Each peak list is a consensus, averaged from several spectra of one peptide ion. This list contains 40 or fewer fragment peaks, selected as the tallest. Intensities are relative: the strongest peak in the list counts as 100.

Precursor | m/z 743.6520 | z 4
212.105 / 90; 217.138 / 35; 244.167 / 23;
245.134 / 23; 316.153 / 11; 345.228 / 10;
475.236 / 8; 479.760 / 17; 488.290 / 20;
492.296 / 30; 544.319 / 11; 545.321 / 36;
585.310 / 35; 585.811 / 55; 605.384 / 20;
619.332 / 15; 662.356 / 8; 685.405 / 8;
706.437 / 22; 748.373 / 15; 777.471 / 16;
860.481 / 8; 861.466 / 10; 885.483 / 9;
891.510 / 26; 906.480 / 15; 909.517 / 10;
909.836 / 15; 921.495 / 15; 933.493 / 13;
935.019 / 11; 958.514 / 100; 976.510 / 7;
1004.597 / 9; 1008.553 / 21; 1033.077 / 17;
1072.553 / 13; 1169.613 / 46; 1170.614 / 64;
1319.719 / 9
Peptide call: LMFTIGKDPVVAN[Deamidated]KHEWLNATLFAVR
Estimated probability: 90%
Runners-up: nothing close
Mods: deamidation on N13; Molecular formula: C138H215N35O36S; Monoisotopic mass: 2970.5790 Da; Bonds covered: 10 of 25; Source protein: Glycogen phosphorylase (glgP, P0AC86); Organism: Escherichia coli
Assigned peaks: 217.138 -> a2; 245.134 -> b2; 345.228 -> y3; 475.236 -> b4-H2O; 492.296 -> y4; 605.384 -> y5; 706.437 -> y6; 777.471 -> y7; 891.510 -> y8; 906.480 -> b8; 909.836 -> y24³⁺; 1004.597 -> y9; 1319.719 -> y11

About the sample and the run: The sample is from Escherichia coli. Fragmentation technique: HCD.